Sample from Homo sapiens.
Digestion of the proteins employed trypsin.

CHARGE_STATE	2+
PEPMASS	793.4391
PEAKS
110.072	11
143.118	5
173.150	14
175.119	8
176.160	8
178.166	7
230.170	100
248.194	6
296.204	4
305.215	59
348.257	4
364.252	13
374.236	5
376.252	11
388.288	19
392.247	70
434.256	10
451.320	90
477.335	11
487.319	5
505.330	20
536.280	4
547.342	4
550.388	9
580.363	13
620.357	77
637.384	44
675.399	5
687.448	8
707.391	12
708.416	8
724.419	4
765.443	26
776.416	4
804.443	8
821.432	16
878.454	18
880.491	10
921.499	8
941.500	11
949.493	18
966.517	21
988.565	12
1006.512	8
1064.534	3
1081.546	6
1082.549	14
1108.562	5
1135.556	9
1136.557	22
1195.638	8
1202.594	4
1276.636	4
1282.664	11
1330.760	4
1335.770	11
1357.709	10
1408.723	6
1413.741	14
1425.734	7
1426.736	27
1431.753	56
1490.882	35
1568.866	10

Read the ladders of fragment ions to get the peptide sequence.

At charge 2+, a precursor m/z of 793.4391 gives a neutral mass of 1584.864 Da.

From the C-terminus, the y series, with water plus one proton (19.018) as its origin:
y1 451.320: +432.302 = K(+304.21)
y2 580.363: +129.043 = E
y3 637.384: +57.021 = G
y4 708.416: +71.032 = A
y5 765.443: +57.027 = G
y7 966.517: +201.074 = a mass that would fit N + S
y8 1081.546: +115.029 = D
Mass difference, last y ion to MH+: 504.32 = a mass that would fit L/I + S, or T + V, after taking off the terminal +304.21

Reading the b ions from the N-terminus, with a proton (1.007) as the start:
b1 392.247: +391.240 = S with the terminal +304.21
b2 505.330: +113.083 = L/I
b3 620.357: +115.027 = D
b4 707.391: +87.034 = S
b5 821.432: +114.041 = N
b6 878.454: +57.022 = G
b7 949.493: +71.039 = A
b8 1006.512: +57.019 = G
b9 1135.556: +129.044 = E
From the final b ion to the whole peptide (MH+ minus water): 432.30 = K(+304.21)

The matched sequence, [TMTpro]-SLDSNGAGEK[TMTpro], has a theoretical mass of 1584.860 Da. The masses do not tell L from I, so that choice is not read from the ladders.

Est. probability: 0.99
Peak annotations:
451.320 y1
620.357 b3
392.247 b1
305.215 tag ion
637.384 y3
765.443 y5
966.517 y7
505.330 b2
949.493 b7
878.454 b6
821.432 b5
364.252 a1
580.363 y2
707.391 b4
477.335 a2
1135.556 b9
1006.512 b8
708.416 y4
921.499 a7
1081.546 y8
487.319 b2-H2O